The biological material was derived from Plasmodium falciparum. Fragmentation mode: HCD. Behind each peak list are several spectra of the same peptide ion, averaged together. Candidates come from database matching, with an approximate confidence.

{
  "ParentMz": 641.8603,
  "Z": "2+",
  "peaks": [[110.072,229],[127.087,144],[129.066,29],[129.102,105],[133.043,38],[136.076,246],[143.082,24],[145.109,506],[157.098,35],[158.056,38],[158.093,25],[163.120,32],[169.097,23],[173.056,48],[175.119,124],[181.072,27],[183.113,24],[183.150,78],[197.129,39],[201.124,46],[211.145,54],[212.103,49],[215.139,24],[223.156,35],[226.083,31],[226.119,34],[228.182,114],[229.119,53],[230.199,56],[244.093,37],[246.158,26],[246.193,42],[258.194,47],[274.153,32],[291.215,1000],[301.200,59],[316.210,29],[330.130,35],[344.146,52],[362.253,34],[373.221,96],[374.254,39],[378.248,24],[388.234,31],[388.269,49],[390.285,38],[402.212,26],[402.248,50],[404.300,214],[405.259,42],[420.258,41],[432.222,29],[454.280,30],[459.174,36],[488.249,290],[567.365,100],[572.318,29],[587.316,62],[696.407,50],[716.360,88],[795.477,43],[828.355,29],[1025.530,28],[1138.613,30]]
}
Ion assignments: 291.215 [y1], 404.300 [y2], 567.365 [y3], 696.407 [y4], 795.477 [y5], 1025.530 [y7], 258.194 [b1], 373.221 [b2], 488.249 [b3], 587.316 [b4], 716.360 [b5], 230.199 [a1], 201.124 [int(VE-CO)], 229.119 [int(VE)], 330.130 [int(DDV)], 344.146 [int(DVE)], 459.174 [int(DDVE)], 136.076 [immonium Y], 145.109 [tag ion]
Likeliest peptide: [iTRAQ4plex]-IDDVEYIK[iTRAQ4plex] 99%
Matched intensity: 59%
Backbone bonds with an ion: 7 of 7
Residues whose order the peaks leave open: none